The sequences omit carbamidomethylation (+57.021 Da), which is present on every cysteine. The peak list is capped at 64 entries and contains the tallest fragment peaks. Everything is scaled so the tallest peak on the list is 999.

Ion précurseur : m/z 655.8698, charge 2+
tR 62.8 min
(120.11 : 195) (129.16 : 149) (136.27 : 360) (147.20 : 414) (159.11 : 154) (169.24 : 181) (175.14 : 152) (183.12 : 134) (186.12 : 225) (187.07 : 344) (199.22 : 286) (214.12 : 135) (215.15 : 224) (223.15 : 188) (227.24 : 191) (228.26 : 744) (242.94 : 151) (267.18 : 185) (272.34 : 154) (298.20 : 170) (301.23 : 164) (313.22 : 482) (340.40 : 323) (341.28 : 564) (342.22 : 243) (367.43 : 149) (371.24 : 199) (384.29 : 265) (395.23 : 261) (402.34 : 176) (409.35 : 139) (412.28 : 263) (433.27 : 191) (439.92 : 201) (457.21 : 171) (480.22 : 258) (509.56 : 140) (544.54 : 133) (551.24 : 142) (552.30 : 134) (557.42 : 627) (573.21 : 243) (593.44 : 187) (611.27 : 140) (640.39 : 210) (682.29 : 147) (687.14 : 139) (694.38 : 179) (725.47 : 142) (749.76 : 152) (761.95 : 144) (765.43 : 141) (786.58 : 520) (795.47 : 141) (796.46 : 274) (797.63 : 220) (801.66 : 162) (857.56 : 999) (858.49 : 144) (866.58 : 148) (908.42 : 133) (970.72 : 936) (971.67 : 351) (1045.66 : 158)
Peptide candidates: {"GGIILANDPEIAK": "very high, 99%"}
Modifications: none
Calculated monoisotopic mass: 1309.7242 Da
Error: +0.7 ppm
Share of listed intensity explained: 34%
Bonds covered: 6 of 12
From protein: Serine hydroxymethyltransferase (glyA, Q9RYB2)
Protein positions: 237-249
Taxon: Deinococcus radiodurans
Fragment annotation: 129.16 y1-H2O, 147.20 y1, 228.26 b3, 341.28 b4, 557.42 y5, 786.58 y7, 857.56 y8, 858.49 y8 iso1, 970.72 y9, 971.67 y9 iso1

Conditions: Proteolytic enzyme: trypsin. Precursors were fragmented using HCD. Fragment tolerance: 0.5 m/z.